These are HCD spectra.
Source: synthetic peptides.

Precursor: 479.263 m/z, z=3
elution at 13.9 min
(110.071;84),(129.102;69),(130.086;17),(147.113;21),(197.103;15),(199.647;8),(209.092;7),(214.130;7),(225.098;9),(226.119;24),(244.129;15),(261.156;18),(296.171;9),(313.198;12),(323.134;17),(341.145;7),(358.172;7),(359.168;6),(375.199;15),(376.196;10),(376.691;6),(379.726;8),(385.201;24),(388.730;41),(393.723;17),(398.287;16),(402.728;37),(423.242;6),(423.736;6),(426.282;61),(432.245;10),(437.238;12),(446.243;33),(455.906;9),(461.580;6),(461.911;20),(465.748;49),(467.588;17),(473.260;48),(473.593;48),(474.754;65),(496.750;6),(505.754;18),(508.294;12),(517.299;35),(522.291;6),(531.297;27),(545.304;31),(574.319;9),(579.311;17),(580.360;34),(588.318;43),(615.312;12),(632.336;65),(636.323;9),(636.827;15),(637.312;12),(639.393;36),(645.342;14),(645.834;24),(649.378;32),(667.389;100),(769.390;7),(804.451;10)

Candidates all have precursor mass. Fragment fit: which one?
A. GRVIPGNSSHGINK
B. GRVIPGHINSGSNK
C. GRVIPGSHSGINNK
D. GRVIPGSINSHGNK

Which one? C, GRVIPGSHSGINNK. How many b and y ions does each candidate match? 9 for A, 9 for B, 20 for C and 12 for D.

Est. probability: 0.99
Labelled peaks:
667.389,b7
110.071,imm(H)
129.102,y1-H2O
474.754,b10^2+
632.336,y6
426.282,b4
465.748,b10-H2O^2+
473.593,parent-NH3^3+
473.260,parent-H2O^3+
588.318,b12^2+
402.728,b8^2+
639.393,a7
580.360,b6
446.243,b9^2+
649.378,b7-H2O
545.304,y5
531.297,b11^2+
385.201,y7^2+
147.113,y1
261.156,y2
505.754,y10^2+
130.086,y1-NH3
393.723,b8-H2O^2+
579.311,b12-H2O^2+
398.287,a4
197.103,b2-NH3
375.199,y3
636.827,b13-NH3^2+
244.129,y2-NH3
645.342,b13^2+
313.198,b3
437.238,b9-H2O^2+
615.312,y6-NH3
804.451,b8
376.196,y7-H2O^2+
296.171,b3-NH3
225.098,int(SH)
358.172,y3-NH3
214.130,b2
769.390,y7
522.291,b11-H2O^2+
376.691,y7-NH3^2+
496.750,y10-H2O^2+